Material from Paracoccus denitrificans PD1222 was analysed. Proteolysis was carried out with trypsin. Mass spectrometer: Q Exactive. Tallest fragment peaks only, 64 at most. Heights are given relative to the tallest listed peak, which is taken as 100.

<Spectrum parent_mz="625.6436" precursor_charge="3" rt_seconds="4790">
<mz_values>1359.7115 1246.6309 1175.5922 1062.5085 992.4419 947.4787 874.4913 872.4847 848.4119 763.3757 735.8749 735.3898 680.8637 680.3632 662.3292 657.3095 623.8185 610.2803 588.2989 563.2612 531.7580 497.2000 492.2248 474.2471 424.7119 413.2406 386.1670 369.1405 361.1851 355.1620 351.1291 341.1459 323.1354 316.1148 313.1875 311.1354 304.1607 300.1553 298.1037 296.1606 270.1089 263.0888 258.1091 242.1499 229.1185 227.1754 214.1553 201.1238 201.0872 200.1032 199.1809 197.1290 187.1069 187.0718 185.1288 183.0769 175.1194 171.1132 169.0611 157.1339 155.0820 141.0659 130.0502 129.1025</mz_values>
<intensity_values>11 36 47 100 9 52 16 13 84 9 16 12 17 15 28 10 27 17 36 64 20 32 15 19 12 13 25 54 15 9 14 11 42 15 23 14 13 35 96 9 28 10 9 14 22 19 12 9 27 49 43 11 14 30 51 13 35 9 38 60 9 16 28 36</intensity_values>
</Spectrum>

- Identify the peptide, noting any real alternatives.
  IIEDEGLLDNTVAMGER - near certain, 99%

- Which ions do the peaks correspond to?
  175.1194 is y1, 304.1607 is y2, 361.1851 is y3, 492.2248 is y4, 563.2612 is y5, 662.3292 is y6, 763.3757 is y7, 992.4419 is y9, 227.1754 is b2, 657.3095 is b6, 199.1809 is a2

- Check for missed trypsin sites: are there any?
  None were missed.

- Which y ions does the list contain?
  y1, y2, y3, y4, y5, y6, y7 and y9.

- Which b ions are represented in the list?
  b2 and b6.

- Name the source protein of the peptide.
  Hypotaurine/taurine--pyruvate aminotransferase (hpa/tpa, A1B9Z3), residues 342 to 358.